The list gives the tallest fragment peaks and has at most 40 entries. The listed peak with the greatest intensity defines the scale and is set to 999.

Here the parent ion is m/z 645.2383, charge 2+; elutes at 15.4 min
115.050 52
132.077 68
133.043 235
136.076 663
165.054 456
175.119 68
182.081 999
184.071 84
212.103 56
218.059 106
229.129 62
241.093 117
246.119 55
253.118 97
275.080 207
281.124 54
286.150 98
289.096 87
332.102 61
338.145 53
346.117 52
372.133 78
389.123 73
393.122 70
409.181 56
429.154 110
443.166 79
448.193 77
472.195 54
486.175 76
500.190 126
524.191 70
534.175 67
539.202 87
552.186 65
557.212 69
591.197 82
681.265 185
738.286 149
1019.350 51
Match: GGC[+57.0215]GGYGPGGC[+57.0215]GAY
ID confidence: very high
Competing matches: none
Theoretical neutral mass: 1288.4601 Da
Backbone bonds with an ion: 8 of 13
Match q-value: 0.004
Observed mass: 1288.462 Da
Identified fragments: b2 = 115.05, imm. C(cam) = 133.04, imm. Y = 136.08, y1 = 182.08, internal GPG = 212.10, internal GC[+57.0215] = 218.06, y2 = 253.12, b3 = 275.08, internal C[+57.0215]GA = 289.10, b4 = 332.10, internal GC[+57.0215]GA = 346.12, internal PGGC[+57.0215] = 372.13, b5 = 389.12, internal PGGC[+57.0215]G = 429.15, internal PGGC[+57.0215]GA = 500.19, a6 = 524.19, b6-H2O = 534.18, b6 = 552.19, b7-H2O = 591.20, y7 = 681.27, y8 = 738.29, b12-H2O = 1019.35

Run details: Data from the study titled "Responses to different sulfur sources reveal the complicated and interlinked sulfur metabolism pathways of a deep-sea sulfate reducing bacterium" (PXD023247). Organism of origin: Oceanidesulfovibrio marinus. Recorded for this sample: run type: fraction series; strain: CS1; material: cells. The protease used was trypsin. The mass spectrometer used was Q Exactive Plus, with HCD as the fragmentation method.